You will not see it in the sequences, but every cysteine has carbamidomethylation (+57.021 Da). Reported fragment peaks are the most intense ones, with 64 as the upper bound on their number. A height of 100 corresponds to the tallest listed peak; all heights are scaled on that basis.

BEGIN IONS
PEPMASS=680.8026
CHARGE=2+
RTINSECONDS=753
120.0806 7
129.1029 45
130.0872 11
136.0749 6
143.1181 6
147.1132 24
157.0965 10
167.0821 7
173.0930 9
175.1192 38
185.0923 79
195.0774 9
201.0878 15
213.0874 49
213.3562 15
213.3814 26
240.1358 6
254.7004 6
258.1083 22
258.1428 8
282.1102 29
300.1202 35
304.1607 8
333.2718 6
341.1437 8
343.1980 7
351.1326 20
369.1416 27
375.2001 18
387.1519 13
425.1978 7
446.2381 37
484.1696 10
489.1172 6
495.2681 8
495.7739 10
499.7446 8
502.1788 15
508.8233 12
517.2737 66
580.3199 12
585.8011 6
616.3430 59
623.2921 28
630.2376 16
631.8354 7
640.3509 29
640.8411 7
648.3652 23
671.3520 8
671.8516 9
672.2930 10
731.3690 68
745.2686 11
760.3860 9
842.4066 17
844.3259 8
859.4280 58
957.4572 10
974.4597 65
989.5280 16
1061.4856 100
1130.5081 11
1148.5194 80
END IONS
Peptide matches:
#1 DPSSDQDVAAAER (confident, 99%)
PTMs: none | Monoisotopic mass: 1359.5903 Da | Intensity explained: 70% | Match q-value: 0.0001 | Observed mass: 1359.591 Da | Residues the ladder does not order: none
Peak labels: 175.12: y1 | 304.16: y2 | 375.20: y3 | 446.24: y4 | 517.27: y5 | 616.34: y6 | 731.37: y7 | 859.43: y8 | 974.46: y9 | 1061.49: y10 | 1148.52: y11 | 623.29: y12²⁺ | 213.09: b2 | 300.12: b3 | 387.15: b4 | 502.18: b5 | 630.24: b6 | 745.27: b7 | 844.33: b8 | 842.41: y8-NH3 | 1130.51: y11-H2O | 195.08: b2-H2O | 282.11: b3-H2O | 369.14: b4-H2O | 484.17: b5-H2O | 185.09: a2 | 672.29: prec-NH3²⁺ | 173.09: internal AE-CO | 201.09: internal AE

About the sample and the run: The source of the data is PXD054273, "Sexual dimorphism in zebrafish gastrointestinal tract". Species sampled: Danio rerio. Conditions of this sample: material: gastrointestinal tract. The digestion used trypsin. Spectra were acquired by HCD fragmentation; the instrument was Q Exactive HF.